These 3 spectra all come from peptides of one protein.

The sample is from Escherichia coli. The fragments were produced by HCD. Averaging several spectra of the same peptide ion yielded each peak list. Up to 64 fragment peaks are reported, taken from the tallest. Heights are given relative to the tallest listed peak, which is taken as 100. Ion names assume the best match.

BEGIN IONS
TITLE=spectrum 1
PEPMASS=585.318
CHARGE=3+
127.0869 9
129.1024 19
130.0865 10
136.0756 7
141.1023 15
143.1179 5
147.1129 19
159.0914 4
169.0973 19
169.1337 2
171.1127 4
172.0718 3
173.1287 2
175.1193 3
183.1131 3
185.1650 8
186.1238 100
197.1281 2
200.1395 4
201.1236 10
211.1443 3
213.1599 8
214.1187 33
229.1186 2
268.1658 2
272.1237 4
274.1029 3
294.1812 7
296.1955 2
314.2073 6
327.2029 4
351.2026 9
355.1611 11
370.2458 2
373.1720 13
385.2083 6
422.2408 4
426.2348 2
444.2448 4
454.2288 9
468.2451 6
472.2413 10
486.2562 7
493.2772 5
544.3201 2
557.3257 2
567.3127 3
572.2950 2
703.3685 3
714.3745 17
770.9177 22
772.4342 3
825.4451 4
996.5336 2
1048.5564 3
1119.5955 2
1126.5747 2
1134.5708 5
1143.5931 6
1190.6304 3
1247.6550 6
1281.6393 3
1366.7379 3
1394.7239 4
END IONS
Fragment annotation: y1-H2O 129.1024 | y1-NH3 130.0865 | internal IG-CO 143.1179 | y1 147.1129 | internal IG 171.1127 | internal GN 172.0718 | internal VI-CO 185.1650 | a2 186.1238 | internal VI 213.1599 | b2 214.1187 | internal EAA 272.1237 | y2 294.1812 | b3 327.2029 | y3 351.2026 | y4 422.2408 | y5 493.2772 | y13++ 714.3745 | y14++ 770.9177 | y9 996.5336 | y10-NH3 1126.5747 | y10 1143.5931
Candidate: NVIGNIFARFEAAGFK (very high, 99%)

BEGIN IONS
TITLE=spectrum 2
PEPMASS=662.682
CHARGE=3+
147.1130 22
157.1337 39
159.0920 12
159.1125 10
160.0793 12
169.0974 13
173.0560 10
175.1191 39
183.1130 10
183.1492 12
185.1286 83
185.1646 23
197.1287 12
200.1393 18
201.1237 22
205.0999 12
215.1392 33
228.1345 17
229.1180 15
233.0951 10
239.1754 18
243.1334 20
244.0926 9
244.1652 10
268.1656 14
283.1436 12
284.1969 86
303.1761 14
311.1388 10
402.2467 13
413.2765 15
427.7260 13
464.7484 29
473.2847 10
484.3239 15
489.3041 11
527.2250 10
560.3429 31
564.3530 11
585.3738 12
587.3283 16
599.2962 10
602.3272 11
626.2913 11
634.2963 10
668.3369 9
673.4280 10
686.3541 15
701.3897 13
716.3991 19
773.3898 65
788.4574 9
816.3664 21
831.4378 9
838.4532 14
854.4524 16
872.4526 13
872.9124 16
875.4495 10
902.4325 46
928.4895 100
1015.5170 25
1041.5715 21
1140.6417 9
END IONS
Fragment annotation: y1 175.1191 | a2 205.0999 | b2 233.0951 | internal GPI 268.1656 | y2 303.1761 | y3 402.2467 | y4 473.2847 | y5 587.3283 | b7-H2O 668.3369 | b7 686.3541 | y7 773.3898 | b9-H2O 854.4524 | b9 872.4526 | y8 902.4325 | y9 1015.5170
Candidate: MTSGPIVVSVLEGENAVQR (very high, 99%)

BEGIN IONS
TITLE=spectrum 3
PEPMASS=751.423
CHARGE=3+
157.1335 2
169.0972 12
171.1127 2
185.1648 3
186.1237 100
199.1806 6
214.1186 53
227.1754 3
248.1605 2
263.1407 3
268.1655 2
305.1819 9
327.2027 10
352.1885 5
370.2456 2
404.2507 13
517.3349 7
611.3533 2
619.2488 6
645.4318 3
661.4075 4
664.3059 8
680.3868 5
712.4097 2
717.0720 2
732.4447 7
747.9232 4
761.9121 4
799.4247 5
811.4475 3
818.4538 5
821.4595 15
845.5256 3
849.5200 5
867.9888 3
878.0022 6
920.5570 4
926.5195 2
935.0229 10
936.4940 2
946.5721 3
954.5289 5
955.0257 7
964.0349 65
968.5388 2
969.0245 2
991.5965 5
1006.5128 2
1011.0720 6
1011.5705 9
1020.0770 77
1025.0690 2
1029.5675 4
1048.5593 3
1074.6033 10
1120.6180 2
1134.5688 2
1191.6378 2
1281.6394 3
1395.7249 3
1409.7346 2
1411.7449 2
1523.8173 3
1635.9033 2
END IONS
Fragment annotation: internal IG 171.1127 | a2 186.1237 | b2 214.1186 | y2 248.1605 | y3 305.1819 | b3 327.2027 | y4 404.2507 | y5 517.3349 | b6 611.3533 | y6 645.4318 | y19+++ 680.3868 | y13++ 712.4097 | y14++ 747.9232 | b8-H2O 811.4475 | y15++ 821.4595 | y8 849.5200 | y16++ 878.0022 | y9 920.5570 | y17++ 935.0229 | y18-H2O++ 954.5289 | y18-NH3++ 955.0257 | b9-NH3 968.5388 | y10 991.5965 | y19-H2O++ 1011.0720 | y19-NH3++ 1011.5705 | y19++ 1020.0770
Candidate: NVIGNIFARFEAAGFKIVGTK (very high, 99%)

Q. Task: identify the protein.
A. Nucleoside diphosphate kinase (ndk, P0A763).

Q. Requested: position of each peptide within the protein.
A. NVIGNIFARFEAAGFK (18-33), NVIGNIFARFEAAGFKIVGTK (18-38), MTSGPIVVSVLEGENAVQR (67-85).

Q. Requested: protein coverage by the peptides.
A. 28%, that is 40 of 143 residues.